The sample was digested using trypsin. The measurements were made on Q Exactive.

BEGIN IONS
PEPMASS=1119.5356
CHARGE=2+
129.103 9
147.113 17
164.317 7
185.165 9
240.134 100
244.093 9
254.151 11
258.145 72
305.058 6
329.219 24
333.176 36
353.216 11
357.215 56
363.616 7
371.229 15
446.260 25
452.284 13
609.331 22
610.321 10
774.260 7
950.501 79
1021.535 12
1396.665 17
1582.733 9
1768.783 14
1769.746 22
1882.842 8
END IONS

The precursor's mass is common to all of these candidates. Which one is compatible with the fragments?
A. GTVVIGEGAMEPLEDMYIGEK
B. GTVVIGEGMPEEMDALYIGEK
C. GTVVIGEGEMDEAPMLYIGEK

Best fit: C
Looking at matched b and y ions, we get 8 for A, 8 for B and 11 for C.

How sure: very strong
Assignments: 129.103 [y1-H2O], 147.113 [y1], 240.134 [b3-H2O], 244.093 [internal GEG], 258.145 [b3], 329.219 [a4], 333.176 [y3], 357.215 [b4], 446.260 [y4], 452.284 [b5-H2O], 609.331 [y5], 950.501 [y8], 1021.535 [y9], 1396.665 [y12], 1582.733 [y14], 1768.783 [y16]